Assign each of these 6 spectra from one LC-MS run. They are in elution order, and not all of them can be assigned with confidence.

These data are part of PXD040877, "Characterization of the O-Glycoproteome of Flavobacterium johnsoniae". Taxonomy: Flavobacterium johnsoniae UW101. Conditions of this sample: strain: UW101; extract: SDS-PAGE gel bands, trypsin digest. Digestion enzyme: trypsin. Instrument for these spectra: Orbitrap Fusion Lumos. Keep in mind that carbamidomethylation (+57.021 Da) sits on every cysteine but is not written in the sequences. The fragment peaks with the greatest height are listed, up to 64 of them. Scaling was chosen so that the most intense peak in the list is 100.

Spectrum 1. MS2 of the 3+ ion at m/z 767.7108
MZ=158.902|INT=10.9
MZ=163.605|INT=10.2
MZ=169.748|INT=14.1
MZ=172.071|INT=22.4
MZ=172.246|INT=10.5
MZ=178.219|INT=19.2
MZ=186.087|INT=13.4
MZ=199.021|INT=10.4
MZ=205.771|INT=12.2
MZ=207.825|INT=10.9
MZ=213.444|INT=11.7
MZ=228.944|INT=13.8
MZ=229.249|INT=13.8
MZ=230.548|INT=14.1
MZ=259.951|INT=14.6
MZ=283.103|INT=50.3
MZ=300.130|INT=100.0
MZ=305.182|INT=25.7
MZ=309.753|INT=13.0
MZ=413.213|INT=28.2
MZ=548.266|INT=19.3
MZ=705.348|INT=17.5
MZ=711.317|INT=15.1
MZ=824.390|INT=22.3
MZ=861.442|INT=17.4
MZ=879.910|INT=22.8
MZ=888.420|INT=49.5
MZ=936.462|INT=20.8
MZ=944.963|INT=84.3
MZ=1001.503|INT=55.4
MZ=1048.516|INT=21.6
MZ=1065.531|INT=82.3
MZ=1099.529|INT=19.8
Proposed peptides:
1. NGQIIFERYN(+0.98)GFANKNEGTK | 85%
Mods: deamidation on N10
Precursor mass error: -3.5 ppm
Residues whose order the peaks leave open: N1-G2, F6-N10, G11-F12, A13-K15, N16-E17, G18-K20
Ions assigned:
- 305.18: y3
- 548.27: y5
- 861.44: y8
- 1065.53: y10
- 888.42: y15++
- 944.96: y16++
- 1001.50: y17++
- 172.07: b2
- 300.13: b3
- 413.21: b4
- 879.91: y15-NH3++
- 283.10: b3-NH3
- 186.09: int(GQ)

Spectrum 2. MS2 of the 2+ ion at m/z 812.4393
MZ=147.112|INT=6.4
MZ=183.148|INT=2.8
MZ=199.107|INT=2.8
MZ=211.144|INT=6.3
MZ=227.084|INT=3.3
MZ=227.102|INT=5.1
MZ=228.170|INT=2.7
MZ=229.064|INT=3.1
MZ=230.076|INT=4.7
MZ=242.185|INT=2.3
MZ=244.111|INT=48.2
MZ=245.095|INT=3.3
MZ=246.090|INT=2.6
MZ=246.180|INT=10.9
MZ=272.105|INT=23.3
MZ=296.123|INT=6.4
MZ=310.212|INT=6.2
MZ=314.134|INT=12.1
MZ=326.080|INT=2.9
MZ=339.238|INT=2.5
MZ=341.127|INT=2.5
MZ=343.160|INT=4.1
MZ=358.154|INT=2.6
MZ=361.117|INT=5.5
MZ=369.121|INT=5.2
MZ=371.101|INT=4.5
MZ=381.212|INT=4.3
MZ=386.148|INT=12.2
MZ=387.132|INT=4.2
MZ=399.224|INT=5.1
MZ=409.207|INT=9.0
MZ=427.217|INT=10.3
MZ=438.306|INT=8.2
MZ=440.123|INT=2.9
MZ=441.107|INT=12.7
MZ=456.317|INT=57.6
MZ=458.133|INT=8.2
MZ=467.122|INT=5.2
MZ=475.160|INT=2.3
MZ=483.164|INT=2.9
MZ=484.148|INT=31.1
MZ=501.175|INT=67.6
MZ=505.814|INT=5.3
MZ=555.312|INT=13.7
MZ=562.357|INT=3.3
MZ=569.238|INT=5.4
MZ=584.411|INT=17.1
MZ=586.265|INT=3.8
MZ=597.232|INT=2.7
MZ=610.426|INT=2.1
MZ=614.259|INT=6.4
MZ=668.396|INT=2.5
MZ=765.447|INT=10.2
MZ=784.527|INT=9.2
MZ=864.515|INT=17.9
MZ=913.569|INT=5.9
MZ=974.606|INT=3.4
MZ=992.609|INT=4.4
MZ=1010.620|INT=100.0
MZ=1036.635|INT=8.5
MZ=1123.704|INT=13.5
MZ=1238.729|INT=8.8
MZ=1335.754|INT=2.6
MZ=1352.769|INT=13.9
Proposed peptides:
1. (+26.02)-NMNDLPESIKPIVK | 75%
Ions assigned:
- 147.11: y1
- 246.18: y2
- 456.32: y4
- 584.41: y5
- 784.53: y7
- 913.57: y8
- 1010.62: y9
- 505.81: y9++
- 1123.70: y10
- 562.36: y10++
- 1238.73: y11
- 1352.77: y12
- 272.11: b2
- 386.15: b3
- 501.18: b4
- 614.26: b5
- 228.17: y2-H2O
- 438.31: y4-H2O
- 992.61: y9-H2O
- 1335.75: y12-NH3
- 369.12: b3-NH3
- 483.16: b4-H2O
- 484.15: b4-NH3
- 597.23: b5-NH3
- 244.11: a2
- 358.15: a3
- 586.27: a5
- 183.15: int(LP-CO)
- 199.11: int(PE-CO)
- 211.14: int(LP)
- 227.10: int(PE)
- 230.08: int(ND)
- 242.19: int(IK)
- 246.09: int(MN)
- 296.12: int(PES-H2O)
- 310.21: int(PIV)
- 314.13: int(PES)
- 339.24: int(IKP)
- 343.16: int(NDL)
- 361.12: int(MND)
- 427.22: int(LPES)
- 555.31: int(PESIK)

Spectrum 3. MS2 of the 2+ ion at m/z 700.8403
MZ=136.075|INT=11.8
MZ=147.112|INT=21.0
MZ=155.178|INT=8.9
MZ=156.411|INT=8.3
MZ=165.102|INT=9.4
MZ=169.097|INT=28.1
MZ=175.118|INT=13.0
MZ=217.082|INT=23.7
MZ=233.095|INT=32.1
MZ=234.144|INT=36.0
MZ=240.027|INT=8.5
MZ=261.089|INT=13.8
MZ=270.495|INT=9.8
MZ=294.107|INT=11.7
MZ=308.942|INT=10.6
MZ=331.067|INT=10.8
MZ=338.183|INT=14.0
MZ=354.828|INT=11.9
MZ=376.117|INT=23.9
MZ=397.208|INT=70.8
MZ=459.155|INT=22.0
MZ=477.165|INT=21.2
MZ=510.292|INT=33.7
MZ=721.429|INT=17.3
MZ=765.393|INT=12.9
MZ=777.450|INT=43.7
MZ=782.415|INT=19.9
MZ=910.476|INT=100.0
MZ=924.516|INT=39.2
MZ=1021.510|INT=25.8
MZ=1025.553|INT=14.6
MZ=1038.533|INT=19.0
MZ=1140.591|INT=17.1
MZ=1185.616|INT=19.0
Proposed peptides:
1. (+27.99)-MTDTFGPIIYSK | 85%
Mods: formylation on the N-terminus
Precursor mass error: -2.4 ppm
Residues whose order the peaks leave open: M1-T2, G6-I8
Ions assigned:
- 147.11: y1
- 234.14: y2
- 397.21: y3
- 510.29: y4
- 777.45: y7
- 924.52: y8
- 1140.59: y10
- 261.09: b2
- 376.12: b3
- 477.17: b4
- 459.16: b4-H2O
- 233.10: a2
- 217.08: int(TD)
- 136.08: Imm-Y

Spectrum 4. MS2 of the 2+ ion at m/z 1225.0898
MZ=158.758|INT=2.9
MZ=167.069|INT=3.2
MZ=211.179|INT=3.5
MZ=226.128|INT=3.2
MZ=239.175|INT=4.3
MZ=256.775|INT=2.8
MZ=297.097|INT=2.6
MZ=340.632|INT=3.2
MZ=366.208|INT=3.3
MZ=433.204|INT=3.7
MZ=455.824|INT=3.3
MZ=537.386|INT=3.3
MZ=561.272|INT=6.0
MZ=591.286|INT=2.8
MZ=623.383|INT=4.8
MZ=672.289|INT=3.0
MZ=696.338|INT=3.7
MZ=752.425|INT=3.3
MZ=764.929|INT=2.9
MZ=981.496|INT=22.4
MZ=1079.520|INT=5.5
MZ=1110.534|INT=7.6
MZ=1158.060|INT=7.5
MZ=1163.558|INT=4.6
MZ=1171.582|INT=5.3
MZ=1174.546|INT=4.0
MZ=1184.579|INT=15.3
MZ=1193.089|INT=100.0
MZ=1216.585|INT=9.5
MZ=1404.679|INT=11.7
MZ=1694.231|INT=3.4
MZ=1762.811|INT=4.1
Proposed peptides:
1. (+26.02)-IVLRDENDELM(+15.99)NQYLTNNGR | 35%
Ions assigned:
- 561.27: y5
- 1079.52: y9
- 239.18: b2
- 623.38: b5
- 752.43: b6
- 981.50: b8
- 1110.53: b9
- 1404.68: y12-CH4SO
- 211.18: a2
- 1193.09: p-CH4SO++
- 1216.59: p-NH3++

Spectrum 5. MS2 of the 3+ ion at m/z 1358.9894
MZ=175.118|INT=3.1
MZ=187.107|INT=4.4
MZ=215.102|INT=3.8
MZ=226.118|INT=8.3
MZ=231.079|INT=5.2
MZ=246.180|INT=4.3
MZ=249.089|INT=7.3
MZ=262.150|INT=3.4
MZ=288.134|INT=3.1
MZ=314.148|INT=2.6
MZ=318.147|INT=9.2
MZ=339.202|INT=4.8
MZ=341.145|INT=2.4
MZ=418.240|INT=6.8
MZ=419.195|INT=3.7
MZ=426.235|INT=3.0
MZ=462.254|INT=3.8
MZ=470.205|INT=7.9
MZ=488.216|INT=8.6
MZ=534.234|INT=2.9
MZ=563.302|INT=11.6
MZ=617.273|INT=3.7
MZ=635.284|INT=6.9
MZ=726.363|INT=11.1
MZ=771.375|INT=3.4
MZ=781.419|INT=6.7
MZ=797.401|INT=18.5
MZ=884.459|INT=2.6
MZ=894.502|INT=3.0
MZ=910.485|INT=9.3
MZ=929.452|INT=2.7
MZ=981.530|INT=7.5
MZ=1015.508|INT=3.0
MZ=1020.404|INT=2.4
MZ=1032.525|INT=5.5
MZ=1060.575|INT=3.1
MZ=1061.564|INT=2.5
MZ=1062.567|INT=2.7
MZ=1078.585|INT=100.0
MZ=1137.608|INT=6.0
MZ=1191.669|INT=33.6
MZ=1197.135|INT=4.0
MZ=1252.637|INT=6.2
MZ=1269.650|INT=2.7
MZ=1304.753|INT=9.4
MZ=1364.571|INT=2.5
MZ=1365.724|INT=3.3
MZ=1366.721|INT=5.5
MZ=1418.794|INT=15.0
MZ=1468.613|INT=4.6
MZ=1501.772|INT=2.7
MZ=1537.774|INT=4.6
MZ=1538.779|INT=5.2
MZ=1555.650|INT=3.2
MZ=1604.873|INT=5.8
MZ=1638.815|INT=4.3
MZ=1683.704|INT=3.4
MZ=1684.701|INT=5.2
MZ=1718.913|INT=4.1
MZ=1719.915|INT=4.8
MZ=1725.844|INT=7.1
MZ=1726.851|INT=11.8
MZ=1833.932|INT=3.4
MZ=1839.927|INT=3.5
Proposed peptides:
1. (+26.02)-TSSGSGSGFFDQHFSQPFSVKDNWNILPSLSYIGVSR | 35%
Ions assigned:
- 175.12: y1
- 262.15: y2
- 418.24: y4
- 781.42: y7
- 894.50: y8
- 981.53: y9
- 1078.59: y10
- 1191.67: y11
- 1304.75: y12
- 1418.79: y13
- 1604.87: y14
- 1718.91: y15
- 1833.93: y16
- 215.10: b2
- 1468.61: b14
- 1555.65: b15
- 1683.70: b16
- 1060.58: y10-H2O
- 1061.56: y10-NH3
- 341.15: b4-H2O
- 187.11: a2
- 226.12: int(QP)
- 1062.57: y10-NH3 13C
- 1684.70: b16 13C
- 1719.92: y15 13C

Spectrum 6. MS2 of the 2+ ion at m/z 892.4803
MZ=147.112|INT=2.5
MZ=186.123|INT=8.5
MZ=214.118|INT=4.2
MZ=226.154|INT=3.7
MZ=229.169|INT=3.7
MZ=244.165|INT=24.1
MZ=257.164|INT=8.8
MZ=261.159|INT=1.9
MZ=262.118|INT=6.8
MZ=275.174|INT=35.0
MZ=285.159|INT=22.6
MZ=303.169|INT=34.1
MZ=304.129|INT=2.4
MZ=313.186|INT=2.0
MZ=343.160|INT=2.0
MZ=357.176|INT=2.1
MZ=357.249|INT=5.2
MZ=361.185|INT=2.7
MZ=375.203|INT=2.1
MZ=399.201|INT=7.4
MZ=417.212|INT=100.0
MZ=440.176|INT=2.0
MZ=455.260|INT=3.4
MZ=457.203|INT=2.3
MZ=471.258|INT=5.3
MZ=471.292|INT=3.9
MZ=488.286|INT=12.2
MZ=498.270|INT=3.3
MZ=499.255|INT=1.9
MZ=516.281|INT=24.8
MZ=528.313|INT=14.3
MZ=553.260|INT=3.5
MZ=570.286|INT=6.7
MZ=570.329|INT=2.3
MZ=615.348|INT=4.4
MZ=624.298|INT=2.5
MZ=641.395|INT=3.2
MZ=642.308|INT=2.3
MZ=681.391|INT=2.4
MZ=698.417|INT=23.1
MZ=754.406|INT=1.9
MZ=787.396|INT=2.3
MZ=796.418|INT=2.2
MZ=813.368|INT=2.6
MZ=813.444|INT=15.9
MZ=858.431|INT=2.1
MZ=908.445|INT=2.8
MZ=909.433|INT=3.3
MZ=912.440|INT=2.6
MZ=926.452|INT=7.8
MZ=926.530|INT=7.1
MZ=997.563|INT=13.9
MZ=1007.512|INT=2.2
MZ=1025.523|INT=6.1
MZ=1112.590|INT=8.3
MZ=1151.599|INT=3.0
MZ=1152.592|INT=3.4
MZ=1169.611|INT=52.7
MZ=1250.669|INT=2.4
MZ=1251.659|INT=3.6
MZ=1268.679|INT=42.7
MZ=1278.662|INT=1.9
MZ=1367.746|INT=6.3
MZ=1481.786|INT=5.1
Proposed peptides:
1. (+42.01)-LFNVVGDAIDGLGNLPK | 60%
Ions assigned:
- 147.11: y1
- 244.17: y2
- 357.25: y3
- 471.29: y4
- 528.31: y5
- 641.40: y6
- 698.42: y7
- 813.44: y8
- 926.53: y9
- 997.56: y10
- 1112.59: y11
- 1169.61: y12
- 1268.68: y13
- 1367.75: y14
- 1481.79: y15
- 303.17: b2
- 417.21: b3
- 516.28: b4
- 615.35: b5
- 787.40: b7
- 858.43: b8
- 226.15: y2-H2O
- 681.39: y7-NH3
- 796.42: y8-NH3
- 1151.60: y12-H2O
- 1152.59: y12-NH3
- 1250.67: y13-H2O
- 1251.66: y13-NH3
- 285.16: b2-H2O
- 399.20: b3-H2O
- 498.27: b4-H2O
- 499.26: b4-NH3
- 275.17: a2
- 488.29: a4
- 186.12: int(NV-CO)
- 214.12: int(NV)
- 262.12: int(FN)
- 313.19: int(NVV)
- 343.16: int(VGDA)
- 357.18: int(GDAI)
- 361.19: int(FNV)